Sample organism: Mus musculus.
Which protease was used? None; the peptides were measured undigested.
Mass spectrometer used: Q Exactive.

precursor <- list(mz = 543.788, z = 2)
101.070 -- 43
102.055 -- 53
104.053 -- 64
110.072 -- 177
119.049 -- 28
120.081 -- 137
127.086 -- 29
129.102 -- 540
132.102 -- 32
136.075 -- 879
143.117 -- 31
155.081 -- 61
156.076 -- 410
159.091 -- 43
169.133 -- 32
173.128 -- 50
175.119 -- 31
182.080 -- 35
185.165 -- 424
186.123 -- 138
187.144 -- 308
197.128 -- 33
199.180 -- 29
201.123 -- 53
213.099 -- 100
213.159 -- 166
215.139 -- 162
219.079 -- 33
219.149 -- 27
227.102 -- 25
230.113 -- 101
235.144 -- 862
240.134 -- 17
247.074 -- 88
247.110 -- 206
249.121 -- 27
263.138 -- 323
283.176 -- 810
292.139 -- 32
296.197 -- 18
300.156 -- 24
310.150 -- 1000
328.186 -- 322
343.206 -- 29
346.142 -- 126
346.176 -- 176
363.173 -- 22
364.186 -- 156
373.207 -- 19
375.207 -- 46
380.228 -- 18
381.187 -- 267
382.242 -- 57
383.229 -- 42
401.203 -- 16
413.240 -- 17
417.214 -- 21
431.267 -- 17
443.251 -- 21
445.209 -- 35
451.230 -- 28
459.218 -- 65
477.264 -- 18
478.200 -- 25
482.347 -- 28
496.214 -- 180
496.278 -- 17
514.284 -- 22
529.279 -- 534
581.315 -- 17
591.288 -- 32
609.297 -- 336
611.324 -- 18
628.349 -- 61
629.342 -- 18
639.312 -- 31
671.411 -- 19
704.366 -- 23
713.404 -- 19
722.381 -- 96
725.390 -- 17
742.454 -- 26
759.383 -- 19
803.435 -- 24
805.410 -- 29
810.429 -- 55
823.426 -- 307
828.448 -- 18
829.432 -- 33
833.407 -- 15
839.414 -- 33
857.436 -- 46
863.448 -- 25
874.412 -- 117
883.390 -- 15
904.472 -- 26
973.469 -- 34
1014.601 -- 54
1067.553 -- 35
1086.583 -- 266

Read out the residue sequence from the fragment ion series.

For precursor m/z 543.788 and charge 2+: neutral mass 1085.561 Da.

y series from the C-terminal end, starting value H2O + H+ (19.018):
y2 247.110: +228.092 = a mass that would fit D + L/I, or E + V, or M + P, or N + N
y3 375.207: +128.097 = K
y5 529.279: +154.072 = a mass that would fit G + P
y6 628.349: +99.070 = V
y7 759.383: +131.034 = M
y8 874.412: +115.029 = D
y9 973.469: +99.057 = V
Subtracting the last y ion from MH+: 113.10 = L/I

With a proton (1.007) as the starting point, the b ladder from the N-terminus reads:
b2 213.159: +212.152 = a mass that would fit L/I + V
b3 328.186: +115.027 = D

Reading, N- to C-terminus: LVDMV[gap 154.072]K[gap 228.092] (unresolved stretches are given as masses). L stands for leucine or isoleucine, which have the same mass.

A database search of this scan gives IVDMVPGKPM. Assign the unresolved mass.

Gap 154.072 -> PG (154.074)
Gap 228.092 -> PM (228.093)
The whole peptide comes to 1085.561 Da, against 1085.561 measured.

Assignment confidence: secure
Ion assignments: 104.053: imm M, 185.165: a(2), 213.159: b(2), 247.110: y(2), 328.186: b(3), 375.207: y(3), 529.279: y(5), 611.324: y(6)-NH3, 628.349: y(6), 759.383: y(7), 823.426: b(8)-NH3, 874.412: y(8), 973.469: y(9)